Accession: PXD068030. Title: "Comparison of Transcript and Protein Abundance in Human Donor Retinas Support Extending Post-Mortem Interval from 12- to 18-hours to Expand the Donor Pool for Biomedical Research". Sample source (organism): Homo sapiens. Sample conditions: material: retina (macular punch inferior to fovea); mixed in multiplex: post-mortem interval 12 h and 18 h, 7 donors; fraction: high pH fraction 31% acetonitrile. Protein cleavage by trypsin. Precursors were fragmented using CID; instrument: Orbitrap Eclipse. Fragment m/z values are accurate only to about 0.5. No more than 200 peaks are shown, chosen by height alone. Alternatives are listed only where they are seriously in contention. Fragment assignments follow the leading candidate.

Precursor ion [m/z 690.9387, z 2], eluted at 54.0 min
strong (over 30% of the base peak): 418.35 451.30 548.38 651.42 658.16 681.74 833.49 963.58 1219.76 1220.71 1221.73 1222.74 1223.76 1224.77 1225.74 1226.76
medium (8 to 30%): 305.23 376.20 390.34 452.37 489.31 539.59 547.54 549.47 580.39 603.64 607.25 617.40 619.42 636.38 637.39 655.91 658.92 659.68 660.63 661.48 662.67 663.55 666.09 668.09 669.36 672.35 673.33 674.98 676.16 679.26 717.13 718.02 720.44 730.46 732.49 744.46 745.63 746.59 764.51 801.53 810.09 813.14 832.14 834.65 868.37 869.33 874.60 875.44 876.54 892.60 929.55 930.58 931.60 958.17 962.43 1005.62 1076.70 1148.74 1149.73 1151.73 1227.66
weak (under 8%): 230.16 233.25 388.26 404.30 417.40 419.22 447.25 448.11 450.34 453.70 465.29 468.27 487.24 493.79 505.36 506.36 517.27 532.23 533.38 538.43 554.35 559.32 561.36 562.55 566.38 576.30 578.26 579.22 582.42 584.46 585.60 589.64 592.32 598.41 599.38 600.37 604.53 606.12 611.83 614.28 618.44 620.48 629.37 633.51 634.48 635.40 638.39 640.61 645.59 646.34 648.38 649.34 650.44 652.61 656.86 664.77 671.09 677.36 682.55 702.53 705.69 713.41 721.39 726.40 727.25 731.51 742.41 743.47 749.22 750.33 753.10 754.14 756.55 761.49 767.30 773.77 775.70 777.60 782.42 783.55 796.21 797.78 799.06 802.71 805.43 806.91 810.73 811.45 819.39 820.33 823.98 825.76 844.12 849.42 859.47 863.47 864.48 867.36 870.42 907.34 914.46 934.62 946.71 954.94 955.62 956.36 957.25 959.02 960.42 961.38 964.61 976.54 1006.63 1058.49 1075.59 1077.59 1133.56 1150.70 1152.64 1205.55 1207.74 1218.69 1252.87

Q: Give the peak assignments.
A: y1+ at 451.30, y2+ at 580.39, y3+ at 651.42, y4+ at 764.51, y5+ at 892.60, y6+ at 963.58, b1+ at 418.35, b2+ at 489.31, b3+ at 617.40, b4+ at 730.46, b5+ at 801.53, b6+ at 930.58, b3-NH3+ at 600.37, b5-H2O+ at 783.55, a1+ at 390.34, precursor-H2O++ at 681.74, b1+ M+1 at 419.22, y1+ M+1 at 452.37, b3+ M+1 at 618.44, y3+ M+1 at 652.61, b4+ M+1 at 731.51, b5+ M+1 at 802.71, b6+ M+1 at 931.60, y6+ M+1 at 964.61

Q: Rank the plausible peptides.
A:
1) (tmtpro)-LAQLAEK(tmtpro), near certain, 99%

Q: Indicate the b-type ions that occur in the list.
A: b1, b2, b3, b4, b5 and b6.

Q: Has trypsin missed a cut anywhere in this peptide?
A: No missed sites.

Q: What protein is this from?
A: Receptor-type tyrosine-protein phosphatase zeta (PTPRZ1, P23471), residues 1769 to 1775.

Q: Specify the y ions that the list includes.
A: y1, y2, y3, y4, y5 and y6.